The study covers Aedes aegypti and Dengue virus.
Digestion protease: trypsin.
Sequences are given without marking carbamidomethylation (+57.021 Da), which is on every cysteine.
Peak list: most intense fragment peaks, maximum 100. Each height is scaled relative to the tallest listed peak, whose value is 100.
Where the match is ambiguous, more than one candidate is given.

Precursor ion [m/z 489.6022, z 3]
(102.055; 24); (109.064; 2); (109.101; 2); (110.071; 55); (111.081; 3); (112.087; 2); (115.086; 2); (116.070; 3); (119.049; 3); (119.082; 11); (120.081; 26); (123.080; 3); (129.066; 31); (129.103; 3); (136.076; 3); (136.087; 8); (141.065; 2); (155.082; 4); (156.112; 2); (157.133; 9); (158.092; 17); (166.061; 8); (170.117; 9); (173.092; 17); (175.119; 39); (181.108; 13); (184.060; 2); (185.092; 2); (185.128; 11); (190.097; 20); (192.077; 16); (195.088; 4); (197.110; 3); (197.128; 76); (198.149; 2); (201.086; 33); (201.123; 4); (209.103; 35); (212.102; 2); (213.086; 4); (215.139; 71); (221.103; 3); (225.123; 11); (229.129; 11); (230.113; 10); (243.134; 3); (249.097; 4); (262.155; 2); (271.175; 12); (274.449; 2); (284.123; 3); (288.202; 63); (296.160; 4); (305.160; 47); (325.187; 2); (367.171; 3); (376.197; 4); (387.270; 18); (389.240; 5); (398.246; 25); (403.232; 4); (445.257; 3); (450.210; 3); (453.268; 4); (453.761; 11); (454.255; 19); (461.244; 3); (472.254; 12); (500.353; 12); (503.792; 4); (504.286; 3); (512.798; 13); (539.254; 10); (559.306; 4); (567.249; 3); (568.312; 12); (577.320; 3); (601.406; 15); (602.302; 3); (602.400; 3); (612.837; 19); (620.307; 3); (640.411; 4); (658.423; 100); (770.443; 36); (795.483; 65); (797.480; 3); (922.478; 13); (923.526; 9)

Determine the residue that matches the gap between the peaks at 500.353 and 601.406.
The gap comes to 101.053. The residue that fits is threonine (T), residue mass 101.048.

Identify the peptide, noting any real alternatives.
EIAETQHGTIVIR
ID confidence: 0.99
Not ruled out: none

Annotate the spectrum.
y6 (658.423), a2 (215.139), y7 (795.483), y2 (288.202), Imm-H (110.071), y1 (175.119), internal AE (201.086), y7++ (398.246), a1 (102.055), y11++ (612.837), y3 (387.270), internal AE-CO (173.092), y1-NH3 (158.092), y5 (601.406), y9++ (512.798), y10-H2O++ (568.312), y2-NH3 (271.175), y4 (500.353), b2-H2O (225.123), y8-NH3++ (453.761), internal IA (185.128), internal TQ (230.113), internal IA-CO (157.133), y7-H2O++ (389.240), b3-H2O (296.160), y9-H2O++ (503.792), y6-H2O (640.411), internal HG (195.088), y8-H2O++ (453.268), y10++ (577.320), b2 (243.134), y9-NH3++ (504.286), internal TQH (367.171), internal TQ-H2O (212.102), Imm-R-NH3 (112.087)

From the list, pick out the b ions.
b2.

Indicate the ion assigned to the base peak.
The peak at m/z 658.423 is the ion y6, which here means the last 6 residues (GTIVIR), charge 1+.